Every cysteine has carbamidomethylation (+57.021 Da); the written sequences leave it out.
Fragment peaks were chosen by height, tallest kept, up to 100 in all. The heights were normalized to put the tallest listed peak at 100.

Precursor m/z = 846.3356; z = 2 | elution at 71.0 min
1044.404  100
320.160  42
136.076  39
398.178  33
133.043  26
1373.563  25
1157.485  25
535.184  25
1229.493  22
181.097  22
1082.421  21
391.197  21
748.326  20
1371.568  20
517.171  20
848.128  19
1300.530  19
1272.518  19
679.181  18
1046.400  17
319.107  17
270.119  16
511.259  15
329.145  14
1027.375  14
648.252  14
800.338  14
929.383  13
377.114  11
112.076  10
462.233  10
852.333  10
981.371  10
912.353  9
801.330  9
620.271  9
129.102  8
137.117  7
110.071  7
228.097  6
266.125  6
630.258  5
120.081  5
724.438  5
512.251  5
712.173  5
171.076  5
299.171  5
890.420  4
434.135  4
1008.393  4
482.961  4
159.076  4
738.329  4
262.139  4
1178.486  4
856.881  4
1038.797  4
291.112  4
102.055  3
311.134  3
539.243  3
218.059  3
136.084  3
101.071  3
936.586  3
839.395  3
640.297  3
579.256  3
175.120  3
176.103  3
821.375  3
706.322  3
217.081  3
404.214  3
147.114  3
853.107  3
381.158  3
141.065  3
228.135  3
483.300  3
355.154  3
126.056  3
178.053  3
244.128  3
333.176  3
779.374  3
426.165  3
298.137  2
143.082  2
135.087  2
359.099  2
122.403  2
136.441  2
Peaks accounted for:
y2 +HN: 270.119
y4 +GA: 398.178
y5 +I: 511.259
y6 +E: 640.297
y7 +C: 800.338
y8 +E: 929.383
y9 +N(+0.98): 1044.404
y10 +I: 1157.485
y10++: 579.256
y11 +D: 1272.518
y12 +T: 1373.563
b2 +TG: 159.076
b3 +C: 319.107
b5 +TD: 535.184
y4-NH3: 381.158
y8-NH3: 912.353
y9-NH3: 1027.375
b2-H2O: 141.065
b5-H2O: 517.171
b6-H2O: 630.258
a3: 291.112
int(GAH): 266.125
int(CTD-H2O): 359.099
int(CTD): 377.114
int(GCTD): 434.135
imm(E): 102.055
imm(H): 110.071
imm(C(cam)): 133.043
Peptide matches:
  TGCTDIN(+0.98)ECEIGAHN - 99%
Modifications: deamidation on N7
Cleavages seen: 11 of 14
Protein: Fibrillin-1 (FBN1, P35555)
Residues: 1318-1332
Taxon: Homo sapiens
Measured neutral mass: 1690.657 Da
Residues the ladder does not order: T1-G2, G12-A13, H14-N15

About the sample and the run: Sample species: Homo sapiens. Experimental condition: material: prostate tissue, FFPE radical prostatectomy; extract: whole cell protein extract, FASP digest; method: super-SILAC spike-in, SAX fractionation, Q Exactive. Tandem mass spectra were obtained by HCD.